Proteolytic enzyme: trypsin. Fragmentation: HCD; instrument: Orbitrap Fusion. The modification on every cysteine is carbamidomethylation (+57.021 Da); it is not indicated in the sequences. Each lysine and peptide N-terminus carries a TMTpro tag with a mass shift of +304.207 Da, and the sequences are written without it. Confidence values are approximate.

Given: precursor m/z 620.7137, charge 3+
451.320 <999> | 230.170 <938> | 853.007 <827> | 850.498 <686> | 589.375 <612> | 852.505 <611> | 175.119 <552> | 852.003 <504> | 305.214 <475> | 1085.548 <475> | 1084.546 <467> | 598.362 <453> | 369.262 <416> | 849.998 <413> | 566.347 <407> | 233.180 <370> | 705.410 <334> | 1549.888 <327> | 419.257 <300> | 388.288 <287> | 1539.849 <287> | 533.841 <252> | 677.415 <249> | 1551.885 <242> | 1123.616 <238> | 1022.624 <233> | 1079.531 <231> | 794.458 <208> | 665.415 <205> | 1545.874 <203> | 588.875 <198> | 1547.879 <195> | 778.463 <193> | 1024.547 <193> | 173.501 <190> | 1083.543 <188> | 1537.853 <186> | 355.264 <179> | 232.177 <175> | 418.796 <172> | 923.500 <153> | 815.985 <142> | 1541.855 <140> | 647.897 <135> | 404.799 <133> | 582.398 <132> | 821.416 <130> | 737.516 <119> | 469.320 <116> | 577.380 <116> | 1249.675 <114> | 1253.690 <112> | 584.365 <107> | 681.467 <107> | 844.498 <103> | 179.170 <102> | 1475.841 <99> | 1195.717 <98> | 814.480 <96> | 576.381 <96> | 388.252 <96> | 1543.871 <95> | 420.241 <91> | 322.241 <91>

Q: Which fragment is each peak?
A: 451.320 (y(1)); 566.347 (y(2)); 665.415 (y(3)); 794.458 (y(4)); 923.500 (y(5)); 1024.547 (y(6)); 1123.616 (y(7)); 737.516 (b(1)); 369.262 (b(1)++); 418.796 (b(2)++); 469.320 (b(3)++); 533.841 (b(4)++); 1195.717 (b(5)); 598.362 (b(5)++); 647.897 (b(6)++); 705.410 (b(7)++); 305.214 (cleaved tag)

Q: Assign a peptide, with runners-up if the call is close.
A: KVTEEVDK (0.99)

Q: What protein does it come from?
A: Dystonin (Dst, A0A8I5ZQD4), residues 6430 to 6437 (not unique: other genes encoding it, 1).

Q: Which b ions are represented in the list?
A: b1, b2, b3, b4, b5, b6 and b7.

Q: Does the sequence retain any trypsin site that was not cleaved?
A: The peptide has 1, after K1.

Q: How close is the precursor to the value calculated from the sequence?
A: The deviation from the calculated m/z of 620.7135 is +0.4 ppm.